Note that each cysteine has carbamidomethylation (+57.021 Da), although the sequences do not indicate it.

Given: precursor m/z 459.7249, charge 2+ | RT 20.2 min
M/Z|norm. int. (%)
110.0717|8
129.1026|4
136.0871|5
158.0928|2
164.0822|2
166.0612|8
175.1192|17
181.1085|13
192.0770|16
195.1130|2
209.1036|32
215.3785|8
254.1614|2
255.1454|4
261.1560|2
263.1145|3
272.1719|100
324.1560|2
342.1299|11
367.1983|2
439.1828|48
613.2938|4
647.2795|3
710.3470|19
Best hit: AHPPEDPR
Confidence in the match: 99%
Also possible: none in contention
Formula: C39H59N13O13 | Share of listed intensity explained: 85% | Bond coverage: 4 of 7 | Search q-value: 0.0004 | Measured neutral mass: 917.435 Da
Fragment assignments: 272.1719 [y2], 439.1828 [internal PPED], 209.1036 [b2], 710.3470 [y6], 175.1192 [y1], 181.1085 [a2], 342.1299 [internal PED], 110.0717 [immonium H], 255.1454 [y2-NH3], 613.2938 [y5], 647.2795 [b6], 195.1130 [internal PP], 254.1614 [y2-H2O], 324.1560 [internal PPE], 158.0928 [y1-NH3]

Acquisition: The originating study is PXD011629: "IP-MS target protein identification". Experimental condition: material: SDS-PAGE gel band of immunoprecipitate; treatment: immunoprecipitation with monoclonal antibody; extract: antibody pull-down, in-gel digest. Digested with trypsin. Spectra were acquired by HCD fragmentation.